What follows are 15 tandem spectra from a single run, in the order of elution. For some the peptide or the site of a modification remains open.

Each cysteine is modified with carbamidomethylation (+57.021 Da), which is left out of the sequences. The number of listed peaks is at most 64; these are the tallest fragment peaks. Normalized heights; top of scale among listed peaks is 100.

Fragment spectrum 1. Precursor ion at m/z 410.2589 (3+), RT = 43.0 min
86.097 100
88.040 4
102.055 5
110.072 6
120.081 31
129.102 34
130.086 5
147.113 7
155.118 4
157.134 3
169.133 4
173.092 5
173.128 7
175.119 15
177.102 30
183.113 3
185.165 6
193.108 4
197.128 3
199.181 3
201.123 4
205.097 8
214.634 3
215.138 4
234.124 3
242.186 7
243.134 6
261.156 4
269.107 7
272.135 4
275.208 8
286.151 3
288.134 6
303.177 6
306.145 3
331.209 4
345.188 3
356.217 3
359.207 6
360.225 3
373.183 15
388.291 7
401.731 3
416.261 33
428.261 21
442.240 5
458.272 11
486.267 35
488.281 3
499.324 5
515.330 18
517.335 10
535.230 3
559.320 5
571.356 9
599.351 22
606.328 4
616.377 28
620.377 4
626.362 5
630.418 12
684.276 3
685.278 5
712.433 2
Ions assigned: immonium L/I = 86.097, immonium E = 102.055, y1-H2O = 129.102, y1-NH3 = 130.086, y1 = 147.113, y3 = 261.156, b8^2 = 428.261, b4 = 499.324, y7-H2O = 599.351, y8-H2O = 712.433
Likeliest peptide: KELKIGSVLGGK
Probability correct: 0.40
Alternatives: none of these (prob. 0.60)
Precursor neutral mass: 1227.755 Da

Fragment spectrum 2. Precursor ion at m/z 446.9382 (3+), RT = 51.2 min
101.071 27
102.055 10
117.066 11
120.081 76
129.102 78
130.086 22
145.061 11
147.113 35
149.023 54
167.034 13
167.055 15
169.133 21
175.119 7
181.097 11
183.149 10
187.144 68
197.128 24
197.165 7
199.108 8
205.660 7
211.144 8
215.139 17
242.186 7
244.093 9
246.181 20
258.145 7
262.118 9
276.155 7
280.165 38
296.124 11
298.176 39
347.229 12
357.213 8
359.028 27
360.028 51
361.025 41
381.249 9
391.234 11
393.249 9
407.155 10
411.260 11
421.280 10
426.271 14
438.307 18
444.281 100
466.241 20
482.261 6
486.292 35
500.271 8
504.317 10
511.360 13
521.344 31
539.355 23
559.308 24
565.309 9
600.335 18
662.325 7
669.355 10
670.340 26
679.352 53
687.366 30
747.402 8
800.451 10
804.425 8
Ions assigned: none made
Likeliest peptide: unidentified
Precursor neutral mass: 1337.793 Da

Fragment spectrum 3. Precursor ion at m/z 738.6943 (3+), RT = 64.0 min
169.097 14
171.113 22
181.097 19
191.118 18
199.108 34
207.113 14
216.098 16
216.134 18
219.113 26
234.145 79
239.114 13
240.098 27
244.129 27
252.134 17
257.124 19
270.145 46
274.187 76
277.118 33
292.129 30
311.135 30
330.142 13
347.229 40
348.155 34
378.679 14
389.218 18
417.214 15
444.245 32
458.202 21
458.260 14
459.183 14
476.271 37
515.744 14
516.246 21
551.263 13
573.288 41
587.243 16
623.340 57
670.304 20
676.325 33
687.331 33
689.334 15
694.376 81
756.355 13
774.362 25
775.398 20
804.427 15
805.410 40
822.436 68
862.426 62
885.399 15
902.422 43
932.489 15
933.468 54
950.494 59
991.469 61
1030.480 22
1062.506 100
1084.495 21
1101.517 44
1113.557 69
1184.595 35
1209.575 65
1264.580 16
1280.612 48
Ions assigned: none made
Likeliest peptide: none found
Precursor neutral mass: 2213.061 Da

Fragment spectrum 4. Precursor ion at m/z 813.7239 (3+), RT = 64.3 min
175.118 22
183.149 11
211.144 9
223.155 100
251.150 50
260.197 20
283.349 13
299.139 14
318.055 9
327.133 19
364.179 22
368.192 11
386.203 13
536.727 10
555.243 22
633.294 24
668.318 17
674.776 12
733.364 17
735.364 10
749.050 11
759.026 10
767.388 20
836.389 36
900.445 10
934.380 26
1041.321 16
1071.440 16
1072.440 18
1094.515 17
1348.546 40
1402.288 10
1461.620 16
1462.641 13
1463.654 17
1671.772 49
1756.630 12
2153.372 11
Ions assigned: none made
Likeliest peptide: unknown
Precursor neutral mass: 2438.150 Da

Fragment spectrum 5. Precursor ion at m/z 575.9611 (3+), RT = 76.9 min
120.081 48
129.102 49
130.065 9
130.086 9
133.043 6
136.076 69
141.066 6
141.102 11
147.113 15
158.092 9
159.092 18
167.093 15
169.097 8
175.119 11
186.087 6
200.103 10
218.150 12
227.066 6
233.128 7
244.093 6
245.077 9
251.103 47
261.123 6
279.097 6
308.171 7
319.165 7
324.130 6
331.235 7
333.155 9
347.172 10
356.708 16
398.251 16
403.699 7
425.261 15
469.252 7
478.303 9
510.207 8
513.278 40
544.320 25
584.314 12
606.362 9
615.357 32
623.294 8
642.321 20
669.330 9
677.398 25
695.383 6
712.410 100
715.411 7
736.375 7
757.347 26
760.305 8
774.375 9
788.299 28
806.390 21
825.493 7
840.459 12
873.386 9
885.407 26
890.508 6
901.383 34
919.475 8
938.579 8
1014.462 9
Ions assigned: none made
Likeliest peptide: no reliable match
Precursor neutral mass: 1724.861 Da
Some peaks fit a peptide that may have been co-isolated: NAFACFDEEGSGVIHEDHLR (4+), giving y1 = 175.119, b2 = 186.087, b3 = 333.155, y3 = 425.261, y5 = 669.330, y6 = 806.390, y7 = 919.475

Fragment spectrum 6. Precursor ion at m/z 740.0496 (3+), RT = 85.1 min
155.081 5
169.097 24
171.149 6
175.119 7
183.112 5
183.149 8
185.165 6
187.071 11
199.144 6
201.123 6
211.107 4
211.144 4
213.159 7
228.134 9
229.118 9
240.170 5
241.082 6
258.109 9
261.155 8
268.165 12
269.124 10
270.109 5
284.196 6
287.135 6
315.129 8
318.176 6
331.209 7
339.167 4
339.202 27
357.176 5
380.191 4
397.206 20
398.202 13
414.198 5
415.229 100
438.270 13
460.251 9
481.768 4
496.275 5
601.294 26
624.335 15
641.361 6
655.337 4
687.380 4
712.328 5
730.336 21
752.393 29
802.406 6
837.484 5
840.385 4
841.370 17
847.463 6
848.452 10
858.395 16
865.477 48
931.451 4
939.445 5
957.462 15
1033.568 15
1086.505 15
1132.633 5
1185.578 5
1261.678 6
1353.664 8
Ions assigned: none made
Likeliest peptide: unassigned
Precursor neutral mass: 2217.127 Da

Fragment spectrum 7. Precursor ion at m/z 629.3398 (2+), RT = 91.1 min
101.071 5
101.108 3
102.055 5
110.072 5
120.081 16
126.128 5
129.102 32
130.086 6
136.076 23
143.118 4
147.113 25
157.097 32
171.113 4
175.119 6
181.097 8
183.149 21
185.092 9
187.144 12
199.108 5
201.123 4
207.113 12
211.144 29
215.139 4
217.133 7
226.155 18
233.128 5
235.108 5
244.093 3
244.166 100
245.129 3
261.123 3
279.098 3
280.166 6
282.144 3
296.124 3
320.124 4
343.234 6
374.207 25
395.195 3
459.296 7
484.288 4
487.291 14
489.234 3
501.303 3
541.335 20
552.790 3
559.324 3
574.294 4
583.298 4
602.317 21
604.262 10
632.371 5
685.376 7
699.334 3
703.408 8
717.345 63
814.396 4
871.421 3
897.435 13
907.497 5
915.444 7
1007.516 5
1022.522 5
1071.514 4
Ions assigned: none made
Likeliest peptide: unidentified
Precursor neutral mass: 1256.665 Da

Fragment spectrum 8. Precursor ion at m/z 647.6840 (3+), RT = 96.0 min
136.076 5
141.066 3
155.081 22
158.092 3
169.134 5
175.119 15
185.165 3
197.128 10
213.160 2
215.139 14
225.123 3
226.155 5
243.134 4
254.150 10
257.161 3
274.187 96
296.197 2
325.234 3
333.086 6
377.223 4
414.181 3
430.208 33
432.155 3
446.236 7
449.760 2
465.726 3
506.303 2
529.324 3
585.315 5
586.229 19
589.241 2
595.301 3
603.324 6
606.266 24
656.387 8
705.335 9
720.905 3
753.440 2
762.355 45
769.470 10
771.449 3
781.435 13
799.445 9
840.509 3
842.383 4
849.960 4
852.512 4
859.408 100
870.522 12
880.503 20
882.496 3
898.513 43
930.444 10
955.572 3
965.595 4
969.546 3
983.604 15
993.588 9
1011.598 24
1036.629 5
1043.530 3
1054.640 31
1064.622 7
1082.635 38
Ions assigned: none made
Likeliest peptide: no confident match
Precursor neutral mass: 1940.030 Da

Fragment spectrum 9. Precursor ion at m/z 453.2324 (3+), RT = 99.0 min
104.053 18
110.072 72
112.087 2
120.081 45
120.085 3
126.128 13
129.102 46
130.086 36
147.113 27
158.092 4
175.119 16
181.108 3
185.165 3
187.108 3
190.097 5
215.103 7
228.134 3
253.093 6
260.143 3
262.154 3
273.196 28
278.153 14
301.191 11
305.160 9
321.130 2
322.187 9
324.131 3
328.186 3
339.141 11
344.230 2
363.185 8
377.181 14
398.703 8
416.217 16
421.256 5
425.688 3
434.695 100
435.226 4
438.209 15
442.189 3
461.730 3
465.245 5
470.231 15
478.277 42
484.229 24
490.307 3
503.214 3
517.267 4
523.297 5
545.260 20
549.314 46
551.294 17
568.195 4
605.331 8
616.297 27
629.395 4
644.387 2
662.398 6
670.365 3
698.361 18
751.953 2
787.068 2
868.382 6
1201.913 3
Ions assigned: none made
Likeliest peptide: unknown
Precursor neutral mass: 1356.675 Da

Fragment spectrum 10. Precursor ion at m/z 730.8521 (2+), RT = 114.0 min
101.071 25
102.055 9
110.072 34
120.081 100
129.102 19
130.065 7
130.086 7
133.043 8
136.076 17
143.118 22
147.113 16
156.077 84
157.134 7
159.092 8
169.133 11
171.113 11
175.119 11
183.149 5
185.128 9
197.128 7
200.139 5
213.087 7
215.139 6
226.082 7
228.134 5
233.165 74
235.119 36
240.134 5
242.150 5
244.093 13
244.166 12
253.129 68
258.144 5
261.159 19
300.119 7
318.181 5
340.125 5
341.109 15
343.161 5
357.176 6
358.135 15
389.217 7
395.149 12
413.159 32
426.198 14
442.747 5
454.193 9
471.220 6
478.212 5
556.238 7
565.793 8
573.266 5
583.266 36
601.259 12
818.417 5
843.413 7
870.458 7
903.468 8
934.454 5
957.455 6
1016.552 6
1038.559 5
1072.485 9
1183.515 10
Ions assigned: none made
Likeliest peptide: unidentified
Precursor neutral mass: 1459.690 Da

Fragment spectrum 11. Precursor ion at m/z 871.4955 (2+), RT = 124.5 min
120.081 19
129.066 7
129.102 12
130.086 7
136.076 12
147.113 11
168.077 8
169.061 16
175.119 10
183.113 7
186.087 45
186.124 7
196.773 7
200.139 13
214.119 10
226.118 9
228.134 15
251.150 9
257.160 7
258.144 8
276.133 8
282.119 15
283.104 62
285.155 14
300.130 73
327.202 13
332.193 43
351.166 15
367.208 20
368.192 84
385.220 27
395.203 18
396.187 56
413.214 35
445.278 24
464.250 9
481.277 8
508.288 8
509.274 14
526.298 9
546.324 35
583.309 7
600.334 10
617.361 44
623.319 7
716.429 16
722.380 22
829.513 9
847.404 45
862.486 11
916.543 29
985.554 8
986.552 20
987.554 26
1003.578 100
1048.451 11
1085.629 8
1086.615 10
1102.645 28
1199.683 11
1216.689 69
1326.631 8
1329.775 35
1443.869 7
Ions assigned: none made
Likeliest peptide: no reliable match
Precursor neutral mass: 1740.976 Da

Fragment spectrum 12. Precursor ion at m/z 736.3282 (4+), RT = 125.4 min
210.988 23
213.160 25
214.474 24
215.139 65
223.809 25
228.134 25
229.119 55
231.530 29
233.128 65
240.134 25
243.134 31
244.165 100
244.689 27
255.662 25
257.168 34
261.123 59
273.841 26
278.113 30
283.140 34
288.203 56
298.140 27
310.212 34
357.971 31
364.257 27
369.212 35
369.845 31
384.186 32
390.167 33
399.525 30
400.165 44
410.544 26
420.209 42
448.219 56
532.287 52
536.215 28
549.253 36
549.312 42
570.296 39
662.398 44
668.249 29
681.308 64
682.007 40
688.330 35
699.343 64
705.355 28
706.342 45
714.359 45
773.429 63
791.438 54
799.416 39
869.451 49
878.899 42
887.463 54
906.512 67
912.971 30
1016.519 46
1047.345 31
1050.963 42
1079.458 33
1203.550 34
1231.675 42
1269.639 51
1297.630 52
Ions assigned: none made
Likeliest peptide: no reliable match
Precursor neutral mass: 2941.284 Da

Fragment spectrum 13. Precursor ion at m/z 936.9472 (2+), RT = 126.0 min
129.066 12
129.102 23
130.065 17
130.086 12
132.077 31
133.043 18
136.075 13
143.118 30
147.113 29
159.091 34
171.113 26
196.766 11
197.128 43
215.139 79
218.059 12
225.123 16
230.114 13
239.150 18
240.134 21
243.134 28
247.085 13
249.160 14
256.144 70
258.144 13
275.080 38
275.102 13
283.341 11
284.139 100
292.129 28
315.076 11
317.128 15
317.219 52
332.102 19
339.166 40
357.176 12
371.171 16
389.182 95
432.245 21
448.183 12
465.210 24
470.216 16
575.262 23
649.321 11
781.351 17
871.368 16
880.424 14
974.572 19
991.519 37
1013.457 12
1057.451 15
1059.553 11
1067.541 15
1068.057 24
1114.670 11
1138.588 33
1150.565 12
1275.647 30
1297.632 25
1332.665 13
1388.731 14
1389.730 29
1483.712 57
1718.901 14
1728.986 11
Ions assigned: none made
Likeliest peptide: no reliable match
Precursor neutral mass: 1871.880 Da

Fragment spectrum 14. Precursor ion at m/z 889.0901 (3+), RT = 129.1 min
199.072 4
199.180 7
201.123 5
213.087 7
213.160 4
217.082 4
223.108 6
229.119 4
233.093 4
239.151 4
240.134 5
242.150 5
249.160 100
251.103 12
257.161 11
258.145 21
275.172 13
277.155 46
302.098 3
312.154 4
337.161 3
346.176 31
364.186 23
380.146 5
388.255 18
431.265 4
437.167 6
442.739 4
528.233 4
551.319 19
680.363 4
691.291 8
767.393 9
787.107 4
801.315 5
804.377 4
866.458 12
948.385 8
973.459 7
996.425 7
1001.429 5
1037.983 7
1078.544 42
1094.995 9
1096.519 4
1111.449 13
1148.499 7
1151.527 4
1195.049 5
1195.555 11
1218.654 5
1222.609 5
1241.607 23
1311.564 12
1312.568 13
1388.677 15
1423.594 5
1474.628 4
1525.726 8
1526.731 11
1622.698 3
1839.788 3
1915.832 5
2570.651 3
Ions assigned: none made
Likeliest peptide: none found
Precursor neutral mass: 2664.248 Da

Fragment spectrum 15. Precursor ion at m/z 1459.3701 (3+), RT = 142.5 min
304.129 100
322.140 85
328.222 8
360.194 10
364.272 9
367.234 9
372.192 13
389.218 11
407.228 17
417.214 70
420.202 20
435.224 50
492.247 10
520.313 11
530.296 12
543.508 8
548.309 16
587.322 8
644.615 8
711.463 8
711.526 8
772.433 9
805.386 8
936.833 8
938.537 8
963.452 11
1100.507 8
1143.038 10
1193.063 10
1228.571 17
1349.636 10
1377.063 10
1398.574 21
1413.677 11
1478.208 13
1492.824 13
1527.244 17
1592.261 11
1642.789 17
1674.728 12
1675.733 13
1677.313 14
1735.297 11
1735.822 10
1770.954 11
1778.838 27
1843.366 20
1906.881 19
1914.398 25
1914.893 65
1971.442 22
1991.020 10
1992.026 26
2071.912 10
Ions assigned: none made
Likeliest peptide: no peptide assigned
Precursor neutral mass: 4375.088 Da

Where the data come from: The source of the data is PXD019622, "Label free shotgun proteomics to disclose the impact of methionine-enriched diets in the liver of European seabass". Organism of origin: Dicentrarchus labrax. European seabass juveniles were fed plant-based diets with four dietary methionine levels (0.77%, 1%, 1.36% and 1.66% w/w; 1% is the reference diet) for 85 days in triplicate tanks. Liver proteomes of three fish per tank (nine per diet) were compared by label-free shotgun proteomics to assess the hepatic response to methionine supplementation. Enzymatic digestion was performed using trypsin. Measurements were performed with Q Exactive as the instrument.